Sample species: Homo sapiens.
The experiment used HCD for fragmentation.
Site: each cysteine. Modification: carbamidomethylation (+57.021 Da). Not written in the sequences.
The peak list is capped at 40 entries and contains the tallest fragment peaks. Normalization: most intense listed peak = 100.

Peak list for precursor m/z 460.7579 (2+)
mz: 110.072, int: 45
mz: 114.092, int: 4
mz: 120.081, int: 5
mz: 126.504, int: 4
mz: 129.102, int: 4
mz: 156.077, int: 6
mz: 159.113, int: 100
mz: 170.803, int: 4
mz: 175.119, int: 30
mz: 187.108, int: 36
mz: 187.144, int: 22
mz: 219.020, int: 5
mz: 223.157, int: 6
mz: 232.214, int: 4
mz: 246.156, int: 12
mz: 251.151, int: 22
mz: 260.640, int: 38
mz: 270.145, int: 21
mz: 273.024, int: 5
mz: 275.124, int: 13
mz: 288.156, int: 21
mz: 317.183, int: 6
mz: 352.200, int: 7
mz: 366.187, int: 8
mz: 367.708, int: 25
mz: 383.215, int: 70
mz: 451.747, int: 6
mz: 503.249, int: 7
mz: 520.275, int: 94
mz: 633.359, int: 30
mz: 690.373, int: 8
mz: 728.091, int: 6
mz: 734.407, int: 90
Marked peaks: 175.119 [y1 +R], 246.156 [y2 +A], 383.215 [y3 +H], 520.275 [y4 +H], 260.640 [y4++], 633.359 [y5 +L], 317.183 [y5++], 734.407 [y6 +T], 367.708 [y6++], 187.108 [b2 +SV], 288.156 [b3 +T], 366.187 [y3-NH3], 503.249 [y4-NH3], 270.145 [b3-H2O], 159.113 [a2], 451.747 [parent-H2O++], 223.157 [LH-CO internal], 251.151 [LH internal], 275.124 [HH internal], 352.200 [TLH internal], 110.072 [imm(H)]
Call: SVTLHHAR - 0.99
Monoisotopic mass: 919.4988 Da
Organism: Homo sapiens
Measured neutral mass: 919.501 Da
Order taken from the database: S1-V2